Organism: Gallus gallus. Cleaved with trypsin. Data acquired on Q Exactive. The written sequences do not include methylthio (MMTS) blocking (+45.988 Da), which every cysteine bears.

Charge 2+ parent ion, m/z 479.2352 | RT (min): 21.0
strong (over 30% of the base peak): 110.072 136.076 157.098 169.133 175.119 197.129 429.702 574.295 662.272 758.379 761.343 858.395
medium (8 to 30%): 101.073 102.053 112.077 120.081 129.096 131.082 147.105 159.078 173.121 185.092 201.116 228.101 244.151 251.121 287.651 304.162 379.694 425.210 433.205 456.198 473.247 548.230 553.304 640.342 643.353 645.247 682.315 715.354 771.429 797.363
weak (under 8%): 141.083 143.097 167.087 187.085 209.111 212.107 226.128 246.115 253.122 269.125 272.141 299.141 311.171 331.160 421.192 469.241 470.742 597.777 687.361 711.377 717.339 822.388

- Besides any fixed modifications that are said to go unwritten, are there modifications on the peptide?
  Negative.

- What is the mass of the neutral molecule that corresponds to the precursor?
  Neutral mass: 956.456 Da; formula: (m/z − 1.00728) × 2.

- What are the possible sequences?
  VPVNDEER [high]

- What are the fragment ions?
  a2 169.133, y1 175.119, b2 197.129, y2 304.162, PVN internal 311.171, y7-NH3++ 421.192, y7++ 429.702, y3 433.205, y4 548.230, y5-NH3 645.247, y5 662.272, y6 761.343, y7 858.395

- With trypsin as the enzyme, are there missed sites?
  Missed cleavages: none.